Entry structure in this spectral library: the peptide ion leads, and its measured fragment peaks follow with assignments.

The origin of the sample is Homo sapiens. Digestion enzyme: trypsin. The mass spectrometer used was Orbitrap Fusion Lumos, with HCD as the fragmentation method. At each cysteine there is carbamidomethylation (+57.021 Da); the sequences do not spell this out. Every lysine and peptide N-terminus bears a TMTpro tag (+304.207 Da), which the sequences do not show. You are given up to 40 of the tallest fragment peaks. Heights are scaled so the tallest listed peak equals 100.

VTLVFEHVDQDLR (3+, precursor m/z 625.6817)
1471.751 7 "y12"
1257.620 10 "y10"
1158.551 28 "y9"
1011.483 17 "y8"
993.593 37 "b6"
882.441 34 "y7"
864.550 18 "b5"
794.420 10 "b11^2"
745.382 43 "y6"
734.848 6
720.851 5
717.482 59 "b4"
672.877 8 "b9^2"
646.383 5
646.315 36 "y5"
618.414 57 "b3"
600.404 7 "b3-H2O"
595.246 8
590.420 6 "a3"
565.830 13 "b7^2"
551.833 5
547.316 20
531.288 23 "y4"
505.330 28 "b2"
487.320 8 "b2-H2O"
451.320 6
441.724 15 "y7^2"
433.273 8
414.177 5 "int. FEH"
404.283 16 "b1"
288.202 100 "y2"
267.108 6 "int. EH"
237.134 5 "int. HV"
209.139 6 "int. HV-CO"
178.409 44
178.403 7
175.119 15 "y1"
136.076 8
120.081 30 "imm. F"
110.071 44 "imm. H"
Match confidence: almost certain

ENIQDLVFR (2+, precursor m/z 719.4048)
1282.682 91
1281.679 65
1280.676 55
1277.665 100
1276.665 70
1275.668 27
1265.659 12
1264.657 10
1263.659 6
1259.640 12
1208.638 13
1205.627 7
1116.621 13 "b7"
1040.484 13
1017.553 17 "b6"
1004.551 24 "y8"
904.470 47 "b5"
890.508 6 "y7"
838.425 6
789.442 6 "b4"
777.425 6 "y6"
739.357 11
710.891 6 "precursor-NH3^2"
691.450 9
687.473 12
661.385 16 "b3"
606.361 19
588.404 20
548.300 15 "b2"
534.340 73 "y4"
475.320 8
452.738 8
451.321 9
434.257 13 "b1"
305.214 8 "tag ion"
305.161 16 "y2-NH3"
230.170 9
178.408 55
175.119 30 "y1"
120.081 6 "imm. F"
Match confidence: almost certain